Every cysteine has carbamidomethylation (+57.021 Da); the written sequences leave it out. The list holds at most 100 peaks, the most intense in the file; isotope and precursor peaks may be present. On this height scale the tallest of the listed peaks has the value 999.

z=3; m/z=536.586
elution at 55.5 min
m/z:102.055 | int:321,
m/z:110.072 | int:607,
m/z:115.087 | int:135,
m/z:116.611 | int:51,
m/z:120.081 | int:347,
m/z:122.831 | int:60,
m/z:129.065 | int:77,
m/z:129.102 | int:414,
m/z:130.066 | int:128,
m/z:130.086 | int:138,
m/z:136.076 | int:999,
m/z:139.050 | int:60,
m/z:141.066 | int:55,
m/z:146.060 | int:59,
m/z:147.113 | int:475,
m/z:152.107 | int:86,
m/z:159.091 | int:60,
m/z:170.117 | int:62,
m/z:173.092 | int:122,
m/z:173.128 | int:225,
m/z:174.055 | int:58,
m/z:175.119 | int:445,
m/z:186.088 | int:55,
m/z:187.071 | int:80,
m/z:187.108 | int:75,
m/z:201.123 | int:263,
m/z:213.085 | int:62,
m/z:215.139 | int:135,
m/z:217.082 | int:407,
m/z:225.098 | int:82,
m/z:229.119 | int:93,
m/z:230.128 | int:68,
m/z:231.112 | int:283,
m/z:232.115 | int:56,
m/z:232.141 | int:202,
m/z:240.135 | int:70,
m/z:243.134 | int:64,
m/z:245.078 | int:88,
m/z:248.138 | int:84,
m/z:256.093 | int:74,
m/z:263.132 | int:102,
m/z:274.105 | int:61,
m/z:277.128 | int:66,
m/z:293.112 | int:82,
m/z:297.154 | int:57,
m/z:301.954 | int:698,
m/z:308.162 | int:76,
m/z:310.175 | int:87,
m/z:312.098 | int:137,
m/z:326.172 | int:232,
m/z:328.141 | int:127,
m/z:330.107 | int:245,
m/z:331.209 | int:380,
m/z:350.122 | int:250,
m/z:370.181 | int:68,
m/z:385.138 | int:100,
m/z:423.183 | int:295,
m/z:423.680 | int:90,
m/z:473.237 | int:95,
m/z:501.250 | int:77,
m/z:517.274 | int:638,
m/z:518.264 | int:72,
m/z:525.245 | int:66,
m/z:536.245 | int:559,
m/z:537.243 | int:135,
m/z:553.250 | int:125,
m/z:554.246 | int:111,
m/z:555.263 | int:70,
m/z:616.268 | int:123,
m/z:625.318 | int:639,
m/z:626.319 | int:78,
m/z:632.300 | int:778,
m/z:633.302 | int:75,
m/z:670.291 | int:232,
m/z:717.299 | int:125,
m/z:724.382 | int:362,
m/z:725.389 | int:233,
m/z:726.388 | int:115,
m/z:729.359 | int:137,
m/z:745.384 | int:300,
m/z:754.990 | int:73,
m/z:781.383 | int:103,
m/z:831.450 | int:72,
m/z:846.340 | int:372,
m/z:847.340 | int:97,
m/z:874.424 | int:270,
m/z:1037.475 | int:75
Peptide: QFASHYEIDGEVGR [99%]
Molecular formula: C70H102N20O24 | Share of listed intensity explained: 44% | Bond coverage: 7 of 13 | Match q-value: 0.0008 | Observed mass: 1606.736 Da
Identified fragments:
175.119 → y1 +R
232.141 → y2 +G
331.209 → y3 +V
517.274 → y5 +GE
632.300 → y6 +D
745.384 → y7 +I
874.424 → y8 +E
553.250 → b5-18
277.128 → b5-18^2
717.299 → b6-17
846.340 → b7-17
423.183 → b7-18^2
248.138 → a2
187.071 → GE internal
201.123 → ID-28 internal
215.139 → EI-28 internal
225.098 → SH internal
229.119 → ID internal
243.134 → EI internal
293.112 → YE internal
102.055 → imm E
110.072 → imm H
120.081 → imm F
136.076 → imm Y
633.302 → y6 iso1
847.340 → b7-17 iso1

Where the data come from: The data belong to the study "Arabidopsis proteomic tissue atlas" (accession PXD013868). Origin (species): Arabidopsis thaliana. The protease here was trypsin. Instrument: Q Exactive HF, HCD.